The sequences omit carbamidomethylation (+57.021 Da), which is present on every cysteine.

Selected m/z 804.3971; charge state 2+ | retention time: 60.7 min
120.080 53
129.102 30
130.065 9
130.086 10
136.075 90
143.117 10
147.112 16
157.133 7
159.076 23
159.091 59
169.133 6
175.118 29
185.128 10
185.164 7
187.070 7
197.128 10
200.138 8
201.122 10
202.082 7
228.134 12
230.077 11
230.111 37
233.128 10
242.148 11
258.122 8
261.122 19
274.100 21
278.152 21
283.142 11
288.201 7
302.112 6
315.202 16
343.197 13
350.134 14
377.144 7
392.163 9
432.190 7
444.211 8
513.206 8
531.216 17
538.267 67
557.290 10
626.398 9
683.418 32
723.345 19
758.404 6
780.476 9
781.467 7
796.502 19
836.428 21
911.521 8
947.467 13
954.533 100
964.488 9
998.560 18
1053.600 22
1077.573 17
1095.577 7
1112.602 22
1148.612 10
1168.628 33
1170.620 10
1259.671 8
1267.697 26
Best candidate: TGDWALQLGQPYMK
Probability correct: 0.99
PTMs: none | Elemental formula: C73H110N18O21S | Calculated monoisotopic mass: 1606.7814 Da | Precursor mass error: -1.1 ppm | Cleavages seen: 10 of 13
Identified fragments: 147.112 y1+, 278.152 y2+, 538.267 y4+, 723.345 y6+, 836.428 y7+, 964.488 y8+, 1077.573 y9+, 1148.612 y10+, 159.076 b2+, 274.100 b3+, 531.216 b5+, 129.102 y1-H2O+, 130.086 y1-NH3+, 261.122 y2-NH3+, 947.467 y8-NH3+, 513.206 b5-H2O+, 392.163 int(PYM), 136.075 Imm-Y, 159.091 Imm-W

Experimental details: The biological material was derived from Phaeodactylum tricornutum. Conditions of this sample: material: cells. The enzyme used for digestion was trypsin. Source instrument: Q Exactive Plus.